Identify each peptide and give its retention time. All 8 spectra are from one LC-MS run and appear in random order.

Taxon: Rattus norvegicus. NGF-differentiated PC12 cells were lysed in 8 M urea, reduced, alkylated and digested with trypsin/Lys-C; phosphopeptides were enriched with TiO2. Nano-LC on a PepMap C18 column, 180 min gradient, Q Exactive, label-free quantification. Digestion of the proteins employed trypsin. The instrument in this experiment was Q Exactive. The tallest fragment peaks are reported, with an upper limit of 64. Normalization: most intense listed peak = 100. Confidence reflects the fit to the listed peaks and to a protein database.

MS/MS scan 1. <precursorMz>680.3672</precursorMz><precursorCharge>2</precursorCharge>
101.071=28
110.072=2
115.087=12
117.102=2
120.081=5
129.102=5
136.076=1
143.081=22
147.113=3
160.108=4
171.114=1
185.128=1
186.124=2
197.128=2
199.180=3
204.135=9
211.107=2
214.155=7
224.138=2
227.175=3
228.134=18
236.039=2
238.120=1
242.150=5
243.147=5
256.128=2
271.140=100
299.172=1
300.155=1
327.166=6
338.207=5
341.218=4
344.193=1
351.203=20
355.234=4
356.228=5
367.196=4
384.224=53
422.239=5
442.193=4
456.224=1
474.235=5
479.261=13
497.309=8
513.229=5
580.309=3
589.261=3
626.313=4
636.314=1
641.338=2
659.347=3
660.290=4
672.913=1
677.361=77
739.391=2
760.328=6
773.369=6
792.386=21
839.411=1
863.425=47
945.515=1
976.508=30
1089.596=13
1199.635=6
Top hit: (carb)-VQLLADPTGAFGK (90%)
Assigned peaks: 101.071 (imm Q), 115.087 (a1), 120.081 (imm F), 129.102 (y1-H2O), 143.081 (b1), 147.113 (y1), 185.128 (LA internal), 186.124 (y2-H2O), 199.180 (LL-CO internal), 204.135 (y2), 214.155 (QL-CO internal), 227.175 (LL internal), 238.120 (PTG-H2O internal), 242.150 (QL internal), 243.147 (a2), 256.128 (PTG internal), 271.140 (b2), 300.155 (LAD internal), 327.166 (PTGA internal), 351.203 (y3), 355.234 (QLL internal), 356.228 (a3), 367.196 (b3-NH3), 384.224 (b3), 422.239 (y4), 474.235 (PTGAF internal), 479.261 (y5), 497.309 (b4), 580.309 (y6), 659.347 (y7-H2O), 677.361 (y7), 792.386 (y8), 863.425 (y9), 976.508 (y10), 1089.596 (y11), 1199.635 (y12-H2O)
Elution time: 128.0 minutes

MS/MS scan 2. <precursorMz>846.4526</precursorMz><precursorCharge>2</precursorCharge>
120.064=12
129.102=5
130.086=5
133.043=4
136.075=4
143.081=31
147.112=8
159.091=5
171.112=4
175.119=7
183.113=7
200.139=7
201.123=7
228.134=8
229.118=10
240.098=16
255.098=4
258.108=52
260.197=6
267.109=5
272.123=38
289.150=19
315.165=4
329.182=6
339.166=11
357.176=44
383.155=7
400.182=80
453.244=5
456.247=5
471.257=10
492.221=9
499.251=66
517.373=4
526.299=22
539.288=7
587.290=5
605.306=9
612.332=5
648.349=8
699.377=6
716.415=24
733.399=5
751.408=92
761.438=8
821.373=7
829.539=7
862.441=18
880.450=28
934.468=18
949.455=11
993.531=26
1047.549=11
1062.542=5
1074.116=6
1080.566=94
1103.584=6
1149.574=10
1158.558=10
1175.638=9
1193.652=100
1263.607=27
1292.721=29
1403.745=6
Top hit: (carb)-VEQVLSLEPQHELK (85%); another sequence or form (15%)
Assigned peaks: 129.102 (y1-H2O), 130.086 (y1-NH3), 143.081 (b1), 147.112 (y1), 183.113 (LS-H2O internal), 200.139 (QV-CO internal), 201.123 (LS internal), 228.134 (QV internal), 240.098 (EQ-H2O internal), 258.108 (EQ internal), 260.197 (y2), 267.109 (HE internal), 272.123 (b2), 339.166 (EQV-H2O internal), 357.176 (EQV internal), 383.155 (b3-NH3), 400.182 (b3), 471.257 (a4), 492.221 (EPQH internal), 499.251 (b4), 526.299 (y4), 605.306 (PQHEL internal), 612.332 (b5), 733.399 (y6-H2O), 751.408 (y6), 862.441 (y7-H2O), 880.450 (y7), 993.531 (y8), 1062.542 (y9-H2O), 1080.566 (y9), 1149.574 (b10-NH3), 1175.638 (y10-H2O), 1193.652 (y10), 1292.721 (y11), 1403.745 (y12-NH3)
Elution time: 109.9 minutes

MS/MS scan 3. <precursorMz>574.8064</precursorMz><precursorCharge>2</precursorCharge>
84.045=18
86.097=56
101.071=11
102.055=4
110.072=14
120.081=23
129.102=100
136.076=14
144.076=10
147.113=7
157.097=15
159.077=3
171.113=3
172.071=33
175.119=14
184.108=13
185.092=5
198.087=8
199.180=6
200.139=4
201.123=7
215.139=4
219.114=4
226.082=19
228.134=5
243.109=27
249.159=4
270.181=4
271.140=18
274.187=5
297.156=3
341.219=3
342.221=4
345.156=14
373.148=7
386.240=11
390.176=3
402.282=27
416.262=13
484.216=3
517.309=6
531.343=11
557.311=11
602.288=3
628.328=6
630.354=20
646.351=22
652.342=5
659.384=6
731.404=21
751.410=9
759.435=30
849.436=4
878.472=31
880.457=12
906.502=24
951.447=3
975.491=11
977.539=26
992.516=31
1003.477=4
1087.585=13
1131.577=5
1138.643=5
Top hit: (carb)-QAFLEDVRK (85%); another sequence or form (15%)
Assigned peaks: 84.045 (imm E-H2O), 86.097 (imm L/I), 101.071 (imm Q), 102.055 (imm E), 120.081 (imm F), 129.102 (y1-H2O), 144.076 (a1), 147.113 (y1), 172.071 (b1), 226.082 (b2-NH3), 243.109 (b2), 373.148 (b3-NH3), 390.176 (b3), 402.282 (y3), 517.309 (y4), 646.351 (y5), 759.435 (y6), 906.502 (y7), 977.539 (y8)
Elution time: 88.4 minutes

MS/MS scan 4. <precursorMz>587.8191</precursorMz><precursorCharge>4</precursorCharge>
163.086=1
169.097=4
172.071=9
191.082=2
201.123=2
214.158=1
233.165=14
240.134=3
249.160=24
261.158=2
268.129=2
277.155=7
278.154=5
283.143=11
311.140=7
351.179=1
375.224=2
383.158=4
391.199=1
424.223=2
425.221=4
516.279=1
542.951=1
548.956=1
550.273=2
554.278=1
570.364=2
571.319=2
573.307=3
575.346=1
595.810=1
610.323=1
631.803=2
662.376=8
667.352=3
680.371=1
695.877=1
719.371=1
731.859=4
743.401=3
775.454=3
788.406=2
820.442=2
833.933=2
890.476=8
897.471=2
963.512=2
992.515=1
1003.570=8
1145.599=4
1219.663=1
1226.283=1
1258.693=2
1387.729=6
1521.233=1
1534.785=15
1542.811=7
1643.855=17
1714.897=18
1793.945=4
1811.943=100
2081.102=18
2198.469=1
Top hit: LYFIPATGHSLRPLDIEFMK (99%)
Assigned peaks: 169.097 (PA internal), 201.123 (SL internal), 233.165 (FI-CO internal), 249.160 (a2), 261.158 (FI internal), 277.155 (b2), 278.154 (y2), 283.143 (YF-CO internal), 311.140 (YF internal), 424.223 (b3), 425.221 (y3), 667.352 (y5), 743.401 (y12^2), 897.471 (y16-H2O^2), 992.515 (y8), 1542.811 (y13), 1643.855 (y14), 1714.897 (y15), 1793.945 (y16-H2O), 1811.943 (y16)
Elution time: 111.0 minutes

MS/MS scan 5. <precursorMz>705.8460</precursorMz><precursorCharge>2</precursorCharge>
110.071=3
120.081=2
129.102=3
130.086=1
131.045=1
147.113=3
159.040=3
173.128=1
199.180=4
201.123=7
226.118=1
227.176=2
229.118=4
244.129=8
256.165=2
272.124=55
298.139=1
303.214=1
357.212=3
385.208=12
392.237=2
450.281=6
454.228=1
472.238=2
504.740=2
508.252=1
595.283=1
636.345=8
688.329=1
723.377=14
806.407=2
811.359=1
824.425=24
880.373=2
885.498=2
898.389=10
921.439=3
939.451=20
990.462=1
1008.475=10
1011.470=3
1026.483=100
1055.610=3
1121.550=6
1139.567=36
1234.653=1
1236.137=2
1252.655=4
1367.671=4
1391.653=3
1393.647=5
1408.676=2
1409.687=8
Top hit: (carb)-DIISDTSGEFRK (85%); another sequence or form (15%)
Assigned peaks: 120.081 (imm F), 129.102 (y1-H2O), 130.086 (y1-NH3), 131.045 (a1), 147.113 (y1), 159.040 (b1), 173.128 (IS-CO internal), 199.180 (II-CO internal), 201.123 (IS internal), 227.176 (II internal), 244.129 (a2), 272.124 (b2), 303.214 (y2), 357.212 (a3), 385.208 (b3), 450.281 (y3), 454.228 (b4-H2O), 472.238 (b4), 504.740 (y9-H2O^2), 636.345 (y5), 723.377 (y6), 806.407 (y7-H2O), 824.425 (y7), 921.439 (y8-H2O), 939.451 (y8), 1008.475 (y9-H2O), 1026.483 (y9), 1121.550 (y10-H2O), 1139.567 (y10), 1252.655 (y11)
Elution time: 91.7 minutes

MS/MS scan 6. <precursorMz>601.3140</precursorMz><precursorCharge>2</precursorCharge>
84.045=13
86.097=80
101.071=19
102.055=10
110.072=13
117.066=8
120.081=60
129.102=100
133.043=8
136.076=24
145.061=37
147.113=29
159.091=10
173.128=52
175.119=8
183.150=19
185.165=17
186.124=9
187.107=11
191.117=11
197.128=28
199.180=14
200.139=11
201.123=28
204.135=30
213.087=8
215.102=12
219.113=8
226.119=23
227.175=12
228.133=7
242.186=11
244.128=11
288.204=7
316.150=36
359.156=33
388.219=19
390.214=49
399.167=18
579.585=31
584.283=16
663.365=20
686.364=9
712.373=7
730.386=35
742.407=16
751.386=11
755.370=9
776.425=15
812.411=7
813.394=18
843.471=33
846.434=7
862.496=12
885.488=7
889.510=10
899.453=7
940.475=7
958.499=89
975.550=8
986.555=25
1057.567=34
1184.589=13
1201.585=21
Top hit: (carb)-TVDLKPDWGK (90%)
Assigned peaks: 86.097 (imm L/I), 117.066 (a1), 129.102 (y1-H2O), 145.061 (b1), 147.113 (y1), 159.091 (imm W), 186.124 (y2-H2O), 187.107 (y2-NH3), 204.135 (y2), 213.087 (PD internal), 215.102 (VD internal), 226.119 (b2-H2O), 242.186 (LK internal), 244.128 (b2), 359.156 (b3), 390.214 (y3), 399.167 (PDW internal), 584.283 (y5-H2O), 712.373 (y6-H2O), 730.386 (y6), 812.411 (b7), 843.471 (y7), 958.499 (y8), 1057.567 (y9)
Elution time: 91.7 minutes

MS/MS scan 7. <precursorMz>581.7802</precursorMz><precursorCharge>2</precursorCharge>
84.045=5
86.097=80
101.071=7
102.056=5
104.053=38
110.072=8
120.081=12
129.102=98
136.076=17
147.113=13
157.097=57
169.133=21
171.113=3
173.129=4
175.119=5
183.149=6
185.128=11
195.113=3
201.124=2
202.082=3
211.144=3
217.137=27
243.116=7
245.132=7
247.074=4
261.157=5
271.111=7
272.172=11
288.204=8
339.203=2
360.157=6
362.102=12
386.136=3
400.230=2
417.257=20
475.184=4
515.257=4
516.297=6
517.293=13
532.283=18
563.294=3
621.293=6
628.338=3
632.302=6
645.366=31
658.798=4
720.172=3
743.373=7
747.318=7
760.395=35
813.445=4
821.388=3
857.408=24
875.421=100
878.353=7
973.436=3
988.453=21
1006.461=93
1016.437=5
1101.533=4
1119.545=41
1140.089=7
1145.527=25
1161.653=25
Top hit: (carb)-LMDDLDRNK (90%)
Assigned peaks: 86.097 (imm L/I), 104.053 (imm M), 129.102 (a1), 147.113 (y1), 157.097 (b1), 247.074 (MD internal), 261.157 (y2), 362.102 (MDD internal), 400.230 (y3-NH3), 417.257 (y3), 475.184 (MDDL internal), 515.257 (y4-NH3), 532.283 (y4), 628.338 (y5-NH3), 645.366 (y5), 743.373 (y6-NH3), 760.395 (y6), 857.408 (y7-H2O), 875.421 (y7), 988.453 (y8-H2O), 1006.461 (y8), 1016.437 (b8)
Elution time: 92.6 minutes

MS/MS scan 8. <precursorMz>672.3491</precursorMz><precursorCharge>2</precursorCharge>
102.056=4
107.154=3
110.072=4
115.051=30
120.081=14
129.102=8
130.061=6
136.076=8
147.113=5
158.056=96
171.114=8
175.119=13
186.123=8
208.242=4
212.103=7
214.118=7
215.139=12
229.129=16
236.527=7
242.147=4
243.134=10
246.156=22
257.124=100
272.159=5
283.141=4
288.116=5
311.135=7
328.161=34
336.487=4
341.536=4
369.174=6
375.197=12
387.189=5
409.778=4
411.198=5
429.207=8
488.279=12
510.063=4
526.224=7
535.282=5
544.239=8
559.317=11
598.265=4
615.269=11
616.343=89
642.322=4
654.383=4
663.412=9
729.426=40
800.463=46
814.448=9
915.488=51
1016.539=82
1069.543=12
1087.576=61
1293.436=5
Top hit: (carb)-NVATDALGALEAR (90%)
Assigned peaks: 102.056 (imm E), 130.061 (a1), 158.056 (b1), 171.114 (VA internal), 175.119 (y1), 215.139 (LE-CO internal), 229.129 (a2), 243.134 (LE internal), 246.156 (y2), 257.124 (b2), 272.159 (VAT internal), 311.135 (b3-NH3), 328.161 (b3), 375.197 (y3), 387.189 (VATD internal), 411.198 (b4-H2O), 429.207 (b4), 488.279 (y4), 526.224 (b5-H2O), 535.282 (y11-H2O^2), 544.239 (b5), 559.317 (y5), 615.269 (b6), 616.343 (y6), 729.426 (y7), 800.463 (y8), 915.488 (y9), 1016.539 (y10), 1087.576 (y11)
Elution time: 120.4 minutes